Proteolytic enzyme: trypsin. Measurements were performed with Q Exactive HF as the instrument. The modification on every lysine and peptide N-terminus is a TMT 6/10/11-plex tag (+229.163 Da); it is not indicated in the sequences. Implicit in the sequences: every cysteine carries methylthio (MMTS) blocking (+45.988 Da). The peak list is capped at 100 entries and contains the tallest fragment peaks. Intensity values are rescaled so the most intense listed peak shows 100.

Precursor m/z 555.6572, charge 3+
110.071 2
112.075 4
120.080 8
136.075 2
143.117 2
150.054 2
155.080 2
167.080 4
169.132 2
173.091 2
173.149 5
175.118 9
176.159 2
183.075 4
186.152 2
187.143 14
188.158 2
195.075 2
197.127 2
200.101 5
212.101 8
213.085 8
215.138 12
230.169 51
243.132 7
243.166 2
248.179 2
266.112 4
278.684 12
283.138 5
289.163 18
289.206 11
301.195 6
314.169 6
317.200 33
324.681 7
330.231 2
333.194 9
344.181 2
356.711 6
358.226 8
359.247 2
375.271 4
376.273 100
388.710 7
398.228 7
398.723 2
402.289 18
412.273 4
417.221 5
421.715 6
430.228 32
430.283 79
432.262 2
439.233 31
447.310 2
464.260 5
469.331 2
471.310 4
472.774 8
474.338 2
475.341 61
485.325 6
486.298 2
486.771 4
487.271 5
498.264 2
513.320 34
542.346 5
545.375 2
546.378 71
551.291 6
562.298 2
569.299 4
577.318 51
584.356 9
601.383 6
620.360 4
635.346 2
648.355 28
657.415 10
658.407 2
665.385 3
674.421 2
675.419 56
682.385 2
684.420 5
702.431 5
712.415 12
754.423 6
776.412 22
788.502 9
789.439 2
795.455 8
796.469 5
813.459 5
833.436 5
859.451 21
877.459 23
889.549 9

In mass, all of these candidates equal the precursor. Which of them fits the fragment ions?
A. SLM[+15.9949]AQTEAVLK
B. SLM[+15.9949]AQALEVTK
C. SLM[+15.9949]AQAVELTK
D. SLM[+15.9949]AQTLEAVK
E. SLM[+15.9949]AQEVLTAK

D. b and y ions matched to peaks: 10 for A, 7 for B, 7 for C, 12 for D and 8 for E.

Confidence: near certain, 99%
Fragment matches: 187.143 [int TL-CO]; 197.127 [int TL-H2O]; 200.101 [int AQ]; 215.138 [int TL]; 230.169 [cleaved tag]; 243.132 [int LE]; 289.206 [a1]; 314.169 [int LEA]; 317.200 [b1]; 344.181 [int TLE]; 359.247 [y1-NH3]; 376.273 [y1]; 402.289 [a2]; 412.273 [b2-H2O]; 430.283 [b2]; 475.341 [y2]; 513.320 [b3-CH4SO]; 546.378 [y3]; 577.318 [b3]; 584.356 [b4-CH4SO]; 620.360 [a4]; 648.355 [b4]; 657.415 [y4-H2O]; 675.419 [y4]; 712.415 [b5-CH4SO]; 776.412 [b5]; 788.502 [y5]; 813.459 [b6-CH4SO]; 859.451 [b6-H2O]; 877.459 [b6]; 889.549 [y6]